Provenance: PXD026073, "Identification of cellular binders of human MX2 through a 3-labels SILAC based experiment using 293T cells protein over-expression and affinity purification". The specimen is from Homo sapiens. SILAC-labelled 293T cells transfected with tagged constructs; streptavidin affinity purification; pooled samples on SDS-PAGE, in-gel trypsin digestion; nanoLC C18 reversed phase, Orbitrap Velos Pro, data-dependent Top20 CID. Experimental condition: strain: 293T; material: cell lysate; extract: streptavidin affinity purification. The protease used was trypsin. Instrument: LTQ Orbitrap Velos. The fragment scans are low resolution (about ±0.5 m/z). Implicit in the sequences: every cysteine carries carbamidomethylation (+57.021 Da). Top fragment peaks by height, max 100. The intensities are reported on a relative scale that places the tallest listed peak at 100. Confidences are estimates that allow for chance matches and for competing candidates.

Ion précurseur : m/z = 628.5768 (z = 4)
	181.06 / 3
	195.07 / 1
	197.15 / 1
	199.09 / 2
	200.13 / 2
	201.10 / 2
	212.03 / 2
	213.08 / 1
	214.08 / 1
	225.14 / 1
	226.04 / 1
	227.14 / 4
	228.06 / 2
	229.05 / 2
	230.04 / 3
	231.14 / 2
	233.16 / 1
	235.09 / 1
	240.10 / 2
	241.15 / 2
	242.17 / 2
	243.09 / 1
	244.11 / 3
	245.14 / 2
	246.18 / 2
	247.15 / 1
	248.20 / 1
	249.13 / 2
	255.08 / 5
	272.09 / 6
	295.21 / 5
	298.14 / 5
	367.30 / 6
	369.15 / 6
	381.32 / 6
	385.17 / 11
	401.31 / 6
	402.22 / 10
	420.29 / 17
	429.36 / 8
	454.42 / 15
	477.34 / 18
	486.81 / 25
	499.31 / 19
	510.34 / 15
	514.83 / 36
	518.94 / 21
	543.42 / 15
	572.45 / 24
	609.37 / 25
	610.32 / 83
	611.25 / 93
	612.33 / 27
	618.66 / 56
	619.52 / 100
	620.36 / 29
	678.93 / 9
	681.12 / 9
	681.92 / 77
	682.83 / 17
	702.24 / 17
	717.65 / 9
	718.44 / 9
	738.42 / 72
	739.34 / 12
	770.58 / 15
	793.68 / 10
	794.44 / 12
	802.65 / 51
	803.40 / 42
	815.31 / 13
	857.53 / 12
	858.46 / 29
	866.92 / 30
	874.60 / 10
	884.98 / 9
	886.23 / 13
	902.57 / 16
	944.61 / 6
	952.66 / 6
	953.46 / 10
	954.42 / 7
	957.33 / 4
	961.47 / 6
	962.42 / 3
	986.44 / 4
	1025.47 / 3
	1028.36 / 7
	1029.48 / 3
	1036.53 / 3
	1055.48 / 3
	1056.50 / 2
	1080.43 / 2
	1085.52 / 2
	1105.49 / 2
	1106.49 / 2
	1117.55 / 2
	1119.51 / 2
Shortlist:
- K(+4.03)K(+4.03)DQVTAQEIFQDNHEDGPTAK(+4.03) [confident]
PTMs: a SILAC label on K1, a SILAC label on K2 and a SILAC label on K22; Molecular formula: C106H155[2H]12N31O39; Calculated mass: 2510.2791 Da; Share of listed intensity explained: 30%; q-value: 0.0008; Organism: Homo sapiens; Observed mass: 2510.278 Da; Order taken from the database: K1-T6, F11-D13, H15-D17, P19-K22
Fragment assignments:
m/z 402.22: y4-H2O+
m/z 420.29: y4+
m/z 454.42: b8++
m/z 477.34: y5+
m/z 486.81: y9++ or y13-H2O+++
m/z 518.94: b9++
m/z 681.92: y12++
m/z 738.42: y13++
m/z 770.58: b13++
m/z 802.65: y14++
m/z 858.46: y8+
m/z 866.92: y15++
m/z 902.57: y16++
m/z 1036.53: b9+